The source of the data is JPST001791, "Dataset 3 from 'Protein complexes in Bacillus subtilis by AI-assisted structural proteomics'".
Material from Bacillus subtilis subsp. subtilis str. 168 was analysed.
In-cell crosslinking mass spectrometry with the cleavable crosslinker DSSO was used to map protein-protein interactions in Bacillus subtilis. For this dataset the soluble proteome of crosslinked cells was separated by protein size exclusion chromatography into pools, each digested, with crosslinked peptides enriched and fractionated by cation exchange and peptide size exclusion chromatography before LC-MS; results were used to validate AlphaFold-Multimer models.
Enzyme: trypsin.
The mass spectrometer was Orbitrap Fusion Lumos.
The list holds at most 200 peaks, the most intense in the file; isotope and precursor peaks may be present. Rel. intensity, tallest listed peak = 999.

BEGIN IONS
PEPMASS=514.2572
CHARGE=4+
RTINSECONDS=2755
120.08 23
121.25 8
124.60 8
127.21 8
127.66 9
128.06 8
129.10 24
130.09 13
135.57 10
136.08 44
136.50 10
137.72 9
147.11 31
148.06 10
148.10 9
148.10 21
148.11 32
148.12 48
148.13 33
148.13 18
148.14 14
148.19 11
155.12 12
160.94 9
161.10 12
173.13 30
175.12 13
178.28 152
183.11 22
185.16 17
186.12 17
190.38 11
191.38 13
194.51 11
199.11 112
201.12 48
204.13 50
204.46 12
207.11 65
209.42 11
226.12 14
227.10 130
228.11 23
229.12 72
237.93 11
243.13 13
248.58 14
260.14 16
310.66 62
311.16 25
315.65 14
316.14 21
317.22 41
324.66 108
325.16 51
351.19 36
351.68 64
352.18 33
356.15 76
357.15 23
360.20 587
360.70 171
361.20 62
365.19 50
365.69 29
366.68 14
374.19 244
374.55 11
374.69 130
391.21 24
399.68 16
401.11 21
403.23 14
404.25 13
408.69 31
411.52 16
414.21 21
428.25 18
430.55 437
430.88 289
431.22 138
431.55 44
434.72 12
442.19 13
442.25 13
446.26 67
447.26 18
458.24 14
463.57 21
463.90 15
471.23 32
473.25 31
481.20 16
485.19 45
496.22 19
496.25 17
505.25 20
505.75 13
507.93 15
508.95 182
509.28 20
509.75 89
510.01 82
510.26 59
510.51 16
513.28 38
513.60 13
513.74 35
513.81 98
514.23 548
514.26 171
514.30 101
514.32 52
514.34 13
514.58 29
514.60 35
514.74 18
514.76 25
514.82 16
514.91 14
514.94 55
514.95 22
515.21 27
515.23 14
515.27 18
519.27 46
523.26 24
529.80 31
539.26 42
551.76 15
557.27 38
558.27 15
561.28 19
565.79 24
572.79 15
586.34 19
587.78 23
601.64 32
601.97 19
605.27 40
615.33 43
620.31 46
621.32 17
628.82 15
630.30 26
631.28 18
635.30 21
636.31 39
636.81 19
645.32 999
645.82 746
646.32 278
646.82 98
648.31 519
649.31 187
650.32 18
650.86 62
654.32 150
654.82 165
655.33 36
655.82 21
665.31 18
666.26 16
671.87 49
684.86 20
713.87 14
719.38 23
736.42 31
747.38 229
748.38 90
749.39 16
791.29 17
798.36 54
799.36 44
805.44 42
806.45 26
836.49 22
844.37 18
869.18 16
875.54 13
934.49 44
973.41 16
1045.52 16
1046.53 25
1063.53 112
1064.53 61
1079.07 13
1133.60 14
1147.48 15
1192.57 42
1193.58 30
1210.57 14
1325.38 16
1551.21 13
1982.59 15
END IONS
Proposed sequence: SFRQEVPEEEYTIELGK
Posterior probability: 99%
Chemical formula: C91H140N22O32 | Bonds covered: 10 of 16 | Species: Bacillus subtilis | Order not shown by the fragments: S1-R3, E10-I13
Ion assignments: y11-H2O++ at 645.32 | y11-H2O++ isotope at 645.82 | b5 at 648.31 | y11-H2O++ 2nd isotope at 646.32 | b6++ at 374.19 | b6 at 747.38 | b5 isotope at 649.31 | p++++ at 514.26 | y11++ isotope at 654.82 | y11++ at 654.32 | internal-PE at 227.10 | b6++ isotope at 374.69 | internal-PE-CO at 199.11 | y9-H2O at 1063.53 | b5++ at 324.66 | y11-H2O++ 3rd isotope at 646.82 | b6 isotope at 748.38 | p-H2O++++ at 509.75 | p-NH3++++ at 510.01 | internal-PEE at 356.15 | internal-EV at 229.12 | y4 at 446.26 | a2 at 207.11 | y9-H2O isotope at 1064.53 | p-NH3++++ isotope at 510.26 | b5++ isotope at 325.16 | y2 at 204.13 | b6-H2O++ at 365.19 | internal-EV-CO at 201.12 | a5 at 620.31 | b4 at 519.27 | internal-PEEE at 485.19 | imm Y at 136.08 | y8-H2O at 934.49 | y10-H2O at 1192.57 | y7-H2O at 805.44 | y3 at 317.22 | internal-RQEV at 513.28 | y11++ 2nd isotope at 655.33 | y1 at 147.11 | y10-H2O isotope at 1193.58 | b6-H2O++ isotope at 365.69 | y7-H2O isotope at 806.45 | b5-H2O at 630.30 | b3 at 391.21 | y1-H2O at 129.10 | imm F at 120.08 | internal-PEE isotope at 357.15 | internal-PE isotope at 228.11 | a6 at 719.38 | y11++ 3rd isotope at 655.82 | b7-NH3++ at 414.21 | b5-NH3++ at 316.14 | internal-FRQE at 561.28 | y4-H2O at 428.25 | y4 isotope at 447.26 | b5 2nd isotope at 650.32 | b5-NH3 at 631.28 | a5 isotope at 621.32 | y2-H2O at 186.12 | b4++ at 260.14 | p-NH3++++ 2nd isotope at 510.51 | b6 2nd isotope at 749.39 | b9++ at 551.76 | b5-H2O++ at 315.65 | y10 at 1210.57 | y7-H2O++ at 403.23 | y1-NH3 at 130.09 | internal-IE at 243.13